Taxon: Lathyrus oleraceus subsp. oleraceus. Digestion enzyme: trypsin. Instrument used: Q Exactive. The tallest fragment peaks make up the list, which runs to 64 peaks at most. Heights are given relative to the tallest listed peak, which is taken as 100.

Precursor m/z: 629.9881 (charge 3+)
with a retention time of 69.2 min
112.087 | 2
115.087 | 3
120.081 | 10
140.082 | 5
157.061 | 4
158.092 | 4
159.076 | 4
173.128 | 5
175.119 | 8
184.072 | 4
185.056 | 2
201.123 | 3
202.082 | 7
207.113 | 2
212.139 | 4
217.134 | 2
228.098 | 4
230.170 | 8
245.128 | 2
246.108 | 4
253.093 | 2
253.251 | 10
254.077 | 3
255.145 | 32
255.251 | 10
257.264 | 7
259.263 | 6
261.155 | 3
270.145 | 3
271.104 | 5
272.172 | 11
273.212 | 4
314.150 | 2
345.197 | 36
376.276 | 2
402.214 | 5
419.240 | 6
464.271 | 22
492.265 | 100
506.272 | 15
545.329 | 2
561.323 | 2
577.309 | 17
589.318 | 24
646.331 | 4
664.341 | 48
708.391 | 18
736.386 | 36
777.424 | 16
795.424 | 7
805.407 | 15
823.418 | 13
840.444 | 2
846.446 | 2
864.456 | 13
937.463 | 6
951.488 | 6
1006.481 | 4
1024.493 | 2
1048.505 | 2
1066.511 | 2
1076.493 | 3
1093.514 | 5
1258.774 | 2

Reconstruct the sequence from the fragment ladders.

The precursor at m/z 629.9881, charge 3+, has a neutral mass of 1886.942 Da.

The y ladder begins at 19.018 (water plus a proton) and is read from the C-terminus:
y1 175.119: +156.101 = R
y2 272.172: +97.053 = P
y3 419.240: +147.068 = F
y4 506.272: +87.032 = S
y5 577.309: +71.037 = A
y6 664.341: +87.032 = S
y7 777.424: +113.083 = L/I
y8 864.456: +87.032 = S
y9 951.488: +87.032 = S
Remainder from the last y ion to MH+: 936.46 = a gap, left open

b ions: N-terminus first, starting mass one proton (1.007):
b1 345.197: +344.190 = D with the terminal +229.16
b2 492.265: +147.068 = F
b3 589.318: +97.053 = P
b4 736.386: +147.068 = F
b5 823.418: +87.032 = S
b6 937.463: +114.045 = N
b7 1024.493: +87.030 = S

Spectrum assigned to [TMT6plex]-DFPFSNSSLSASFPR (calc. 1886.937 Da). Telling L from I takes more than these masses.

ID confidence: 99%
Peak labels: imm(R-NH3) (112.087); imm(F) (120.081); y1-NH3 (158.092); SA internal (159.076); SL-CO internal (173.128); y1 (175.119); SN-H2O internal (184.072); SL internal (201.123); SN internal (202.082); SAS-H2O internal (228.098); whole tag (230.170); y4-NH3^2+ (245.128); SAS internal (246.108); y2-NH3 (255.145); y2 (272.172); b1 (345.197); y3-NH3 (402.214); y3 (419.240); a2 (464.271); b2 (492.265); y4 (506.272); a3 (561.323); y5 (577.309); b3 (589.318); y6-H2O (646.331); y6 (664.341); a4 (708.391); b4 (736.386); y7 (777.424); a5 (795.424); b5-H2O (805.407); b5 (823.418); y8-H2O (846.446); y8 (864.456); b6 (937.463); y9 (951.488); b7-H2O (1006.481); b7 (1024.493); y10-NH3 (1048.505); b8-H2O (1093.514)